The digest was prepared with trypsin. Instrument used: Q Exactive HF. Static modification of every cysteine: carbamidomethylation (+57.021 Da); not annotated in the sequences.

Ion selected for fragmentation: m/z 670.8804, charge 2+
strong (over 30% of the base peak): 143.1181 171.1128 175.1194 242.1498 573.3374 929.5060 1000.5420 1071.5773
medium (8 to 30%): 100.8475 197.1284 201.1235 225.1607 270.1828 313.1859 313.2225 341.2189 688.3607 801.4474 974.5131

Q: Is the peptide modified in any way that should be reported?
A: No reportable modification.

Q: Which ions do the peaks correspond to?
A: b2 (171.1128), y9 (929.5060), y11 (1071.5773), y10 (1000.5420), y5 (573.3374), a2 (143.1181), y1 (175.1194), int AVA (242.1498), y7 (801.4474), int AVAA (313.1859), b3 (270.1828), y6 (688.3607), a4 (313.2225), b4 (341.2189)

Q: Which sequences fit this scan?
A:
  VAVAAGALDGLLDR [99%]

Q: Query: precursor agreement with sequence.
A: From the calculated m/z, 670.8803, an error of +0.2 ppm follows.